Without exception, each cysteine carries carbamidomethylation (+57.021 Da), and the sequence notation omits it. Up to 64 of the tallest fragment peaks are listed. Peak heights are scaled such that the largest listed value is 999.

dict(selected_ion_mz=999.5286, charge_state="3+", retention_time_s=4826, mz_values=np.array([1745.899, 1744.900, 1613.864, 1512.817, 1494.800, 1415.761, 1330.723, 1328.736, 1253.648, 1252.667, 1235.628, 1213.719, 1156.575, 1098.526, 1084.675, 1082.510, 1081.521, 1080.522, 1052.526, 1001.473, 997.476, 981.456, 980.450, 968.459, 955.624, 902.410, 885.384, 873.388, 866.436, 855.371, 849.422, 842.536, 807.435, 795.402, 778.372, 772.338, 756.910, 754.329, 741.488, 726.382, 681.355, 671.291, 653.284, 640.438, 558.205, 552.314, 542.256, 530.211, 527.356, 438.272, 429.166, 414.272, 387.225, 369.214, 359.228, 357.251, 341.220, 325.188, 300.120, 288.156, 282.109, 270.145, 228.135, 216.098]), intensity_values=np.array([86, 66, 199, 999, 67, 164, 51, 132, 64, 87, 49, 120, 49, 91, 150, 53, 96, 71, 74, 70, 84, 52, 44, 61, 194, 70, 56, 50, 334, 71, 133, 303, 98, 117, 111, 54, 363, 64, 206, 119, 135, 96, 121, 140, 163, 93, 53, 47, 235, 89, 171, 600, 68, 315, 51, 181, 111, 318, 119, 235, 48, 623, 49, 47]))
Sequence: TVSVPVQLNENAMTPSDEELTTLLGPLK
Probability: 0.99
Modifications: none; Monoisotopic mass: 2995.5424 Da; Error: +7.2 ppm; Order not fixed by the main ion series: T1-S3, P5-A12, P26-K28
Matched peaks:
228.135: int VQ
270.145: b3-H2O
282.109: int PSD-H2O
288.156: b3
300.120: int PSD
325.188: int PVQ
341.220: int VQL
357.251: y3
359.228: a4
369.214: b4-H2O
387.225: b4
414.272: y4
438.272: int PVQL
527.356: y5
552.314: int PVQLN
558.205: int PSDEE
640.438: y6
671.291: int PSDEEL
681.355: int PVQLNE
741.488: y7
756.910: y14++
807.435: y15++
842.536: y8
955.624: y9
1084.675: y10
1213.719: y11
1235.628: b12-NH3
1252.667: b12
1328.736: y12
1415.761: y13
1494.800: y14-H2O
1512.817: y14
1613.864: y15
1744.900: y16
1745.899: y16 iso1

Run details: The proteins were cleaved with trypsin. MS2 fragmentation method: HCD.